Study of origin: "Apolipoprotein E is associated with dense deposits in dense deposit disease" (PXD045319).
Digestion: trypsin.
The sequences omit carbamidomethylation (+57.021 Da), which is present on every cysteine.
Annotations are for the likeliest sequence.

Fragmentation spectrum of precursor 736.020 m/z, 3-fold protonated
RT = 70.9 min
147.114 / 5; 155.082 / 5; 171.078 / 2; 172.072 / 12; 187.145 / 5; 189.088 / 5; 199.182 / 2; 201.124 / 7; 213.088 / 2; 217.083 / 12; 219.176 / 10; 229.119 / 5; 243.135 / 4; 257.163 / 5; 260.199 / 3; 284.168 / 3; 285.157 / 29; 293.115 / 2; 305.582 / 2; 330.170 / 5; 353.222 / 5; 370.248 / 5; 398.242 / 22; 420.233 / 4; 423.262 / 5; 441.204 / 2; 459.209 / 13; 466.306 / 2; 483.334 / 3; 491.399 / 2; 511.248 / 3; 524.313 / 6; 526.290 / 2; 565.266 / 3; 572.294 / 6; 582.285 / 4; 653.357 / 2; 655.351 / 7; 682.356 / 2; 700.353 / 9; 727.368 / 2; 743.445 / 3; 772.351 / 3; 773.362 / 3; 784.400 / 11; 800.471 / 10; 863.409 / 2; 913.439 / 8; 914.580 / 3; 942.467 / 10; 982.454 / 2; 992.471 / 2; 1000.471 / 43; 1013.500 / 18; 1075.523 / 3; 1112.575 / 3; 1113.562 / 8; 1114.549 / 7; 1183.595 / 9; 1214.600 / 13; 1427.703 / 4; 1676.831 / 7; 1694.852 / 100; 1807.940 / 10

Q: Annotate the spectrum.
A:
147.114: y1
189.088: a2
217.083: b2
260.199: y2
330.170: b3
423.262: y3
441.204: b4-18
459.209: b4
524.313: y4
572.294: b5
655.351: y5
682.356: b6-18
700.353: b6
784.400: y6
863.409: b7
913.439: y7
982.454: y8-18
992.471: b8
1000.471: y8
1113.562: y9
1214.600: y10

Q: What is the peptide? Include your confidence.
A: TDLEIQYETLSEEMTYLK [firm, 99%]

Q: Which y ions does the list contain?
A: y1, y2, y3, y4, y5, y6, y7, y8, y9 and y10.

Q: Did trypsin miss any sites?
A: No, none.

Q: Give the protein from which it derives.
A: Keratin, type I cytoskeletal 25 (KRT25, Q7Z3Z0), residues 201 to 218.